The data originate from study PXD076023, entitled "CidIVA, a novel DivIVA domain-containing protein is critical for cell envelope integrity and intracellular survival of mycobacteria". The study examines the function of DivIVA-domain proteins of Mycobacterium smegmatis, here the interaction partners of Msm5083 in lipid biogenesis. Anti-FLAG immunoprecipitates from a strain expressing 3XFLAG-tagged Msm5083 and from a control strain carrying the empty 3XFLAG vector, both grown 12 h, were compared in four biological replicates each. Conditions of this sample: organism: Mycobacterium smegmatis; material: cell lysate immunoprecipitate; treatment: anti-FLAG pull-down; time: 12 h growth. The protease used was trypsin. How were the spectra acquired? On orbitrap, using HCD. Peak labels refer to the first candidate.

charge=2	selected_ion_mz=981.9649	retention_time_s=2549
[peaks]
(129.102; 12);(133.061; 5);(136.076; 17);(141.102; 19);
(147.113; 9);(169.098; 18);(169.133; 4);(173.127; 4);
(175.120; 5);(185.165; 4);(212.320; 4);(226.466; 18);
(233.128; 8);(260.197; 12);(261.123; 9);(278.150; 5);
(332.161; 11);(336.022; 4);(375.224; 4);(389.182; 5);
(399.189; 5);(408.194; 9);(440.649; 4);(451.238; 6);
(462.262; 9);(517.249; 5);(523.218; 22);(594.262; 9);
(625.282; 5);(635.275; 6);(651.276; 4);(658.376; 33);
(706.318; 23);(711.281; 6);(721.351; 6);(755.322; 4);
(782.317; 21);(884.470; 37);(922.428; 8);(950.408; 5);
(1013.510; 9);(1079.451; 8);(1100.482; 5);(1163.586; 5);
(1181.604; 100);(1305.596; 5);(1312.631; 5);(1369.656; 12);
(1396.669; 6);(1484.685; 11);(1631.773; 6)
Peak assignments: {"147.113": "y1 +K", "260.197": "y2 +I", "375.224": "y3 +D", "462.262": "y4 +S", "658.376": "y6 +PV", "884.470": "y8 +PE", "1013.510": "y9 +E", "1181.604": "y11 +PA", "1312.631": "y12 +M", "1369.656": "y13 +G", "1484.685": "y14 +D", "1631.773": "y15 +F", "169.098": "b2 +AP", "332.161": "b3 +Y", "594.262": "b5 +FD", "651.276": "b6 +G", "782.317": "b7 +M", "950.408": "b9 +PA", "1079.451": "b10 +E", "129.102": "y1-18", "1163.586": "y11-18", "141.102": "a2", "233.128": "internal-PY-28", "261.123": "internal-PY", "399.189": "internal-PVSD", "408.194": "internal-PYF", "523.218": "internal-PYFD", "625.282": "internal-PEPVSD", "711.281": "internal-PYFDGM", "136.076": "imm(Y)"}
Top hit: APYFDGMPAEPEPVSDIK (confidence 99%)
Molecular formula: C89H131N19O29S; Calculated monoisotopic mass: 1961.9081 Da; Precursor error: +3.6 ppm; Backbone bonds with an ion: 13 of 17; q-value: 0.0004; Order not fixed by the main ion series: A1-P2, P8-A9, P11-E12, P13-V14